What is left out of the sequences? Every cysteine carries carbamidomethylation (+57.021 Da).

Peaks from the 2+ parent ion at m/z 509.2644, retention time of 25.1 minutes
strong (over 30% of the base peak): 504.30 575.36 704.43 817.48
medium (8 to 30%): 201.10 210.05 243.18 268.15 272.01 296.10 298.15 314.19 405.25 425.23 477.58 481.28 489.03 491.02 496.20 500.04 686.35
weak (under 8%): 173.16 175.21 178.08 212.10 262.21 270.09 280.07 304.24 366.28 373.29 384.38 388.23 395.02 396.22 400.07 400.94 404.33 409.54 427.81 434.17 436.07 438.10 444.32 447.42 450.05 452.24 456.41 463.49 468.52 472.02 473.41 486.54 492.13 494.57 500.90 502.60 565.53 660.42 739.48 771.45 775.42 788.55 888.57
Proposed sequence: EAIEAVTER (confidence 0.98)
Modifications: none
Elemental formula: C42H72N12O17
Calculated monoisotopic mass: 1016.5138 Da
Intensity explained: 52%
Bonds covered: 8 of 8
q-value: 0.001
Measured neutral mass: 1016.514 Da
Order not shown by the fragments: none
Fragment ions: y1+ +R (175.21), y2+ +E (304.24), y3+ +T (405.25), y4+ +V (504.30), y5+ +A (575.36), y6+ +E (704.43), y7+ +I (817.48), y8+ +A (888.57), b2+ +EA (201.10), b3+ +I (314.19), y3-NH3+ (388.23), y6-H2O+ (686.35), b3-H2O+ (296.10), b4-H2O+ (425.23), b5-H2O+ (496.20), a2+ (173.16)

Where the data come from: Recorded for this sample: run type: fraction series; organism: Candidatus Nanohaloarchaeum antarcticus with Halorubrum lacusprofundi (enrichment co-culture); material: cells (whole cell protein extract); extract: SDS-PAGE gel slice, in-gel trypsin digest; fraction: gel slice above 315 kDa. The digest was prepared with trypsin. Measured on Orbitrap Fusion Lumos. Expect fragment mass errors of up to 0.5 m/z.